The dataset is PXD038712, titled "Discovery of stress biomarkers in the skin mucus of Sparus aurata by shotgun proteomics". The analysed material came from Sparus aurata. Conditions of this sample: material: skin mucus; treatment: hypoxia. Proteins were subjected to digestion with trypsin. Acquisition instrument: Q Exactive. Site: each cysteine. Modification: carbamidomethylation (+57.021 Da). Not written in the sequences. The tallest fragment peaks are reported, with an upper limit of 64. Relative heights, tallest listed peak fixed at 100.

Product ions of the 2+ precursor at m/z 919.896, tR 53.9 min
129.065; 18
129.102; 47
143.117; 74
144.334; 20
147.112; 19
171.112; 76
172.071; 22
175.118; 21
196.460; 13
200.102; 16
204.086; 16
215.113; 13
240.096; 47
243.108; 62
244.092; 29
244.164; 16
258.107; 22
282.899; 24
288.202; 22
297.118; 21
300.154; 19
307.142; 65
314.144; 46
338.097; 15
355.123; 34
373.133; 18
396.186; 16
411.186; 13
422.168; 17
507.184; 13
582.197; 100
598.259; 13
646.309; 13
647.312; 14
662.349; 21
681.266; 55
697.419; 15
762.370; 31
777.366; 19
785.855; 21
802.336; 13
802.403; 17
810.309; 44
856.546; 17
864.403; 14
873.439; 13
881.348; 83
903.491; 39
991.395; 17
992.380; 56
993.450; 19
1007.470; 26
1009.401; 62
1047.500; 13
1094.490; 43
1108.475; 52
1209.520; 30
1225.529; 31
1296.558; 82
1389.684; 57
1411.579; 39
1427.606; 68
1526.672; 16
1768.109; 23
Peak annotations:
m/z 147.112: y1
m/z 307.142: y2
m/z 422.168: y3
m/z 582.197: y4
m/z 681.266: y5
m/z 810.309: y6
m/z 881.348: y7
m/z 1009.401: y8
m/z 1108.475: y9
m/z 1209.520: y10
m/z 1296.558: y11
m/z 1411.579: y12
m/z 171.112: b2
m/z 300.154: b3
m/z 129.102: y1-H2O
m/z 991.395: y8-H2O
m/z 992.380: y8-NH3
m/z 411.186: b4-NH3
m/z 143.117: a2
m/z 200.102: int. QA
m/z 240.096: int. EQ-H2O
m/z 244.092: int. QD
m/z 258.107: int. EQ
m/z 355.123: int. EQD-H2O
m/z 373.133: int. EQD
Plausible peptides:
  GLEQDSTVQAEVCDCK | 99%
Elemental formula: C72H119N21O31S2 | Calculated mass: 1837.7822 Da | Backbone bonds with an ion: 14 of 15 | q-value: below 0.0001 | Protein: Cadherin-1 (CDH1, A0A0E3DBY0) | Position in protein: 696-711 | Organism: Sparus aurata | Order not shown by the fragments: G1-L2
Likely also present: NGAAVMAMTESDGATASQK, charge 2, m/z 920.41; its peaks: b2 172.071, b3 243.108, b4 314.144, y8 777.366, y9 864.403, y10 993.450, y11 1094.490, y12 1225.529, y14 1427.606, y15 1526.672